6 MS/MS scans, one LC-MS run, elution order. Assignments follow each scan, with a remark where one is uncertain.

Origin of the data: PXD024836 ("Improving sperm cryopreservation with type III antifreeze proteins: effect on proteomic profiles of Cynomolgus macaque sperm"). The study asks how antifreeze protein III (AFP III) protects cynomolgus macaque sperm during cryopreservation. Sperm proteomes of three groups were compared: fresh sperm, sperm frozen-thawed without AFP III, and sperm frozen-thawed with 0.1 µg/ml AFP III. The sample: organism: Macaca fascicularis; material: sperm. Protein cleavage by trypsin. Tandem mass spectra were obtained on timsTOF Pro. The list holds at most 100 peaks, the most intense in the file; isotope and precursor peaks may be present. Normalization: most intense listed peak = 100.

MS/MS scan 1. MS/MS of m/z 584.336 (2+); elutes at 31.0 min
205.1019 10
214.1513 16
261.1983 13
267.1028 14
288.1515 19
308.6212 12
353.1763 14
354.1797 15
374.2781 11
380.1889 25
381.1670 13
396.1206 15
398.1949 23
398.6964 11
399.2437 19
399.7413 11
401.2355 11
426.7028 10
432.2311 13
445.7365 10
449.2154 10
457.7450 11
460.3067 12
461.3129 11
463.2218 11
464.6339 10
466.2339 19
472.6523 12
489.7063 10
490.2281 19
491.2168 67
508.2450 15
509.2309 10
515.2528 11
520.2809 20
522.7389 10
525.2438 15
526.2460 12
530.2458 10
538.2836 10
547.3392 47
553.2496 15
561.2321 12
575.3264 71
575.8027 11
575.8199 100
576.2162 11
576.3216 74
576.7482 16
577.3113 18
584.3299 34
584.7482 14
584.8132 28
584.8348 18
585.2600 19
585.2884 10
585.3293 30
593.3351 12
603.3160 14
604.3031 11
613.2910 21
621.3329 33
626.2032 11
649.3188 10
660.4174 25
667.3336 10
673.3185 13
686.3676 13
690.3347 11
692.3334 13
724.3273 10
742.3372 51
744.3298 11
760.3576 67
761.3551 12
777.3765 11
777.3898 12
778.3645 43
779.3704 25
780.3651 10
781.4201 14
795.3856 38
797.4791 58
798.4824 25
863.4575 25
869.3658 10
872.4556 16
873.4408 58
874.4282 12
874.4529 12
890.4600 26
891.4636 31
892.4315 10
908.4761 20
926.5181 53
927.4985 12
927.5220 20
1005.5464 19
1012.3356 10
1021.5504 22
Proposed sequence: QIEHISSLIK (near certain, 99%)
Molecular formula: C52H90N14O16
Neutral mass: 1166.657 Da
Peaks accounted for:
* 214.15 = a2
* 288.15 = internal-ISS
* 353.18 = b3-H2O
* 380.19 = internal-IEH
* 398.19 = b7(2+)
* 398.70 = b7(2+) iso1
* 399.24 = y7(2+)
* 399.74 = y7(2+) iso1
* 401.24 = internal-ISSL
* 445.74 = b8-H2O(2+)
* 460.31 = y4
* 490.23 = b4-H2O
* 491.22 = b4-NH3
* 508.25 = b4
* 547.34 = y5
* 575.33 = precursor-H2O(2+)
* 575.82 = precursor-NH3(2+)
* 576.32 = precursor-NH3(2+) iso1
* 584.33 = precursor(2+)
* 584.83 = precursor(2+) iso1
* 593.34 = a5
* 603.32 = b5-H2O
* 604.30 = b5-NH3
* 621.33 = b5
* 660.42 = y6
* 777.39 = b7-H2O
* 778.36 = b7-NH3
* 779.37 = b7-NH3 iso1
* 795.39 = b7
* 797.48 = y7
* 798.48 = y7 iso1
* 890.46 = b8-H2O
* 908.48 = b8
* 926.52 = y8
* 927.52 = y8 iso1
* 1021.55 = b9

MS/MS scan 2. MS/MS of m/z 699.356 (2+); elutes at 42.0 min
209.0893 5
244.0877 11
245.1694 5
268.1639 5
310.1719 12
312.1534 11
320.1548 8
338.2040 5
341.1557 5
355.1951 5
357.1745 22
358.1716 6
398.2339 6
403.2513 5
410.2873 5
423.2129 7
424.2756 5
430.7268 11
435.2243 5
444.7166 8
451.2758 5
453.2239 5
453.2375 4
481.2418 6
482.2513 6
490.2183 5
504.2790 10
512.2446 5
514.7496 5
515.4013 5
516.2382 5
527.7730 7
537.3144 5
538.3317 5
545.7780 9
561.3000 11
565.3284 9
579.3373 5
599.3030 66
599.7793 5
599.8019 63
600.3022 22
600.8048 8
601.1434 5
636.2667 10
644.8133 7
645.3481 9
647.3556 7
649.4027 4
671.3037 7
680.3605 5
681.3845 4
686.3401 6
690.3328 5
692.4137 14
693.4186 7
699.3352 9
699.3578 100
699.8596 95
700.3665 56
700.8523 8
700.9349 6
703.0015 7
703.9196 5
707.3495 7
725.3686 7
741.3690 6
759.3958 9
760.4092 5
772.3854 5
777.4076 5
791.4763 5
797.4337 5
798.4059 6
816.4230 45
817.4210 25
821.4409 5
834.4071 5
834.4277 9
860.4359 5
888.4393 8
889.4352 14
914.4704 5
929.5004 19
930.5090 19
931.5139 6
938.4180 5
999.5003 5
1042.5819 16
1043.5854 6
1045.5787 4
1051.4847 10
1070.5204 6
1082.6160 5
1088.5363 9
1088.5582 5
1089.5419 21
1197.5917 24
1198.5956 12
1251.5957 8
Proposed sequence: SLPWRPSTYYK (toss-up, 45%)
Neutral mass: 1396.697 Da
Peaks accounted for:
* 310.17 = y2
* 599.30 = y9(2+)
* 599.80 = y9(2+) iso1
* 600.30 = y9(2+) iso2
* 600.80 = y9(2+) iso3
* 699.36 = precursor(2+)
* 699.86 = precursor(2+) iso1
* 700.37 = precursor(2+) iso2
* 914.47 = y7
* 1070.52 = b9-H2O
* 1088.56 = b9
* 1197.59 = y9
* 1198.60 = y9 iso1
* 1251.60 = b10

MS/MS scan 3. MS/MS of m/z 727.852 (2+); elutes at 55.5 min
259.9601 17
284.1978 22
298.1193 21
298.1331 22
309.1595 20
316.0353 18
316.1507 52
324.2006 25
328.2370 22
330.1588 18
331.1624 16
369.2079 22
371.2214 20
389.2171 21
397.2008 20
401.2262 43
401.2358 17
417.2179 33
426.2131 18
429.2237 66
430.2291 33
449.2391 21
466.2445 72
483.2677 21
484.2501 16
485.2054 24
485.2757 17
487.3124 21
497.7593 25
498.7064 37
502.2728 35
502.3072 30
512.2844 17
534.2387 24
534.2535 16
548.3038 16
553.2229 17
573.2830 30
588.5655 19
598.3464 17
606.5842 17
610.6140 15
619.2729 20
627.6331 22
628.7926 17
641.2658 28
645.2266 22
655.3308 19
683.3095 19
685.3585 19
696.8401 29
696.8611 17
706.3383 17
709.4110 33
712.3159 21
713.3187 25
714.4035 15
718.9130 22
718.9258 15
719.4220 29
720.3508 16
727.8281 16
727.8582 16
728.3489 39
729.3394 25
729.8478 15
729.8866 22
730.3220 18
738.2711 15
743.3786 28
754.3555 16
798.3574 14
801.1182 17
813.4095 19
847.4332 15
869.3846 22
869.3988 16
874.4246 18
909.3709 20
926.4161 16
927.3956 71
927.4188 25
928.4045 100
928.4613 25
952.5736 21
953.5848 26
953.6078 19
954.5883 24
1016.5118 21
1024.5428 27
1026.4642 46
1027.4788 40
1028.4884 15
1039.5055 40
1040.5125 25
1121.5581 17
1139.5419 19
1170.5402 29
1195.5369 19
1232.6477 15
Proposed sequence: VTDLVSQMDPHGR (likely, 75%)
Neutral mass: 1453.689 Da
Peaks accounted for:
* 298.13 = b3-H2O
* 316.15 = b3
* 401.24 = a4
* 429.22 = b4
* 430.23 = b4 iso1
* 466.24 = y4
* 619.27 = y11-NH3(2+)
* 712.32 = y6
* 743.38 = b7
* 874.42 = b8
* 909.37 = y8-H2O
* 927.42 = y8
* 1026.46 = y9
* 1121.56 = y10-H2O
* 1139.54 = y10

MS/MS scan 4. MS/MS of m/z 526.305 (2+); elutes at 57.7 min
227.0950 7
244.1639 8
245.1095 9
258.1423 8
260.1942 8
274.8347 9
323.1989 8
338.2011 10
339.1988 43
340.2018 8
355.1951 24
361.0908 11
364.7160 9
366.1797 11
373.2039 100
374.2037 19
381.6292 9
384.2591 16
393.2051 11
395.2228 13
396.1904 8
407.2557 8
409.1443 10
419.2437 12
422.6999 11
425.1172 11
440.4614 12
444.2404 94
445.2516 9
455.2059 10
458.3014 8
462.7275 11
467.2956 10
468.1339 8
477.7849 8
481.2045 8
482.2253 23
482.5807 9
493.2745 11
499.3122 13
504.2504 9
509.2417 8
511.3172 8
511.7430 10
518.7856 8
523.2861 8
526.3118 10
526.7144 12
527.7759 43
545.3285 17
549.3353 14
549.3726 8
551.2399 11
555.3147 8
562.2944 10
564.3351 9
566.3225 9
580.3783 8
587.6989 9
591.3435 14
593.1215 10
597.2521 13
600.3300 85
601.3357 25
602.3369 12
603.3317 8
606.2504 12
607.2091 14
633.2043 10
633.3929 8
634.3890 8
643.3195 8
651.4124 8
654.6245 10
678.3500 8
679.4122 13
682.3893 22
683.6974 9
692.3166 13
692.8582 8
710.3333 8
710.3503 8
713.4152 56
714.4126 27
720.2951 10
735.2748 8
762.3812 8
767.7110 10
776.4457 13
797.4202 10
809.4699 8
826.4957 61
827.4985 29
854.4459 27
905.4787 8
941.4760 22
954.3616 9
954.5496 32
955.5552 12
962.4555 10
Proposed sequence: PQLLGVAPEK (toss-up, 50%); or PQLIGVAPEK (toss-up, 50%)
Neutral mass: 1050.595 Da
Peaks accounted for (first sequence):
* 258.14 = y2-H2O
* 339.20 = b3
* 340.20 = b3 iso1
* 355.20 = y3-H2O
* 373.20 = y3
* 374.20 = y3 iso1
* 444.24 = y4
* 477.78 = y9(2+)
* 591.34 = b6-NH3
* 600.33 = y6
* 601.34 = y6 iso1
* 602.34 = y6 iso2
* 651.41 = a7
* 679.41 = b7
* 713.42 = y7
* 714.41 = y7 iso1
* 809.47 = y8-NH3
* 826.50 = y8
* 827.50 = y8 iso1
* 954.55 = y9
* 955.56 = y9 iso1

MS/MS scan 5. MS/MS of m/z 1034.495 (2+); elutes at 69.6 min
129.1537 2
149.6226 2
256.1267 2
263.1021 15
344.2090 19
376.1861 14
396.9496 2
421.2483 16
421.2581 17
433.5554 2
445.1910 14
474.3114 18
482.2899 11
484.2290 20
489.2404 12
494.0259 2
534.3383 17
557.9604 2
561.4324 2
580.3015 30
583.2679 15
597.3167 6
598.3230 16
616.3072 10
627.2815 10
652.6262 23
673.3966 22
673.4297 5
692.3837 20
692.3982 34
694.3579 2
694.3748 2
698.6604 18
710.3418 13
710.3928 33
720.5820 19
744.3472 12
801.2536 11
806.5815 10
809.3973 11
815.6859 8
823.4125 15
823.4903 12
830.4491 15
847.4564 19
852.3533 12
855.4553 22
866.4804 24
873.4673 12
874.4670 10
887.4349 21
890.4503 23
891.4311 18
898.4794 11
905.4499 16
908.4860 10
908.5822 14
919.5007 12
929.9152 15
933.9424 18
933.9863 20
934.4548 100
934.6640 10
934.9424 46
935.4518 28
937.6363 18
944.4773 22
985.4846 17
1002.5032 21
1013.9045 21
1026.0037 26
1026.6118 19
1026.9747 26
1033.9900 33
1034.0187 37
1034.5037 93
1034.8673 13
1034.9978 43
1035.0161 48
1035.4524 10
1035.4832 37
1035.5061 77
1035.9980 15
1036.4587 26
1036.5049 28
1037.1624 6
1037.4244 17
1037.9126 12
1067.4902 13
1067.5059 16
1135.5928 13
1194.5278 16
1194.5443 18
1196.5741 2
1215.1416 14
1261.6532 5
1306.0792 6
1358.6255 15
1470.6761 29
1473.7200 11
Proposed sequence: SLPADILYEDQQ(deam)C(cam)LVFR (very likely, 95%)
Molecular formula: C92H142N22O30S
Neutral mass: 2066.975 Da
Peaks accounted for:
* 421.26 = y3
* 534.34 = y4
* 597.32 = b6
* 692.40 = b7-H2O
* 694.37 = y5
* 823.41 = y6
* 855.46 = b8-H2O
* 873.47 = b8
* 874.47 = b8 iso1
* 934.45 = y15(2+)
* 1002.50 = b9
* 1026.00 = precursor-NH3(2+)
* 1034.50 = precursor(2+)
* 1035.00 = precursor(2+) iso1
* 1358.63 = y10

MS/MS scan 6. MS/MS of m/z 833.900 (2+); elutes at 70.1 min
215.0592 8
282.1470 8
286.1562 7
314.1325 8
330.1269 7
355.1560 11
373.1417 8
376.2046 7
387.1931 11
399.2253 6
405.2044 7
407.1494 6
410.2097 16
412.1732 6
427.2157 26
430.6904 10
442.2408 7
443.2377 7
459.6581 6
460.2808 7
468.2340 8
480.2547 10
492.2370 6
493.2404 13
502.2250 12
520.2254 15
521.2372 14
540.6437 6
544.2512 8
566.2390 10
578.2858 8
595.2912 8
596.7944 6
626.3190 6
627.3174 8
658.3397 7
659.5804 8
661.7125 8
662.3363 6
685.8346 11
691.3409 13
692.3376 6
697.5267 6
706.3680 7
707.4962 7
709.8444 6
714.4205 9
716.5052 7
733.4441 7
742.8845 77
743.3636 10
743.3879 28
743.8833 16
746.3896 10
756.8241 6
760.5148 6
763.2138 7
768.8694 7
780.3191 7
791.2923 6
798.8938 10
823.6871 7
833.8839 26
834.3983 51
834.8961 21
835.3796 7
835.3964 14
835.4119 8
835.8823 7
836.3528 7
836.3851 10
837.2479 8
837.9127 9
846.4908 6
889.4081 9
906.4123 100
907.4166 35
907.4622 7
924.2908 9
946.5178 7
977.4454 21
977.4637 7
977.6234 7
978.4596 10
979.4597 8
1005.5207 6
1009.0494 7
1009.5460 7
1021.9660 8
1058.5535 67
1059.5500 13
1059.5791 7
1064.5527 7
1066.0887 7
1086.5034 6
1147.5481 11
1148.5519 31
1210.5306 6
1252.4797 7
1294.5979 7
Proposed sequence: no peptide assigned
Neutral mass: 1665.785 Da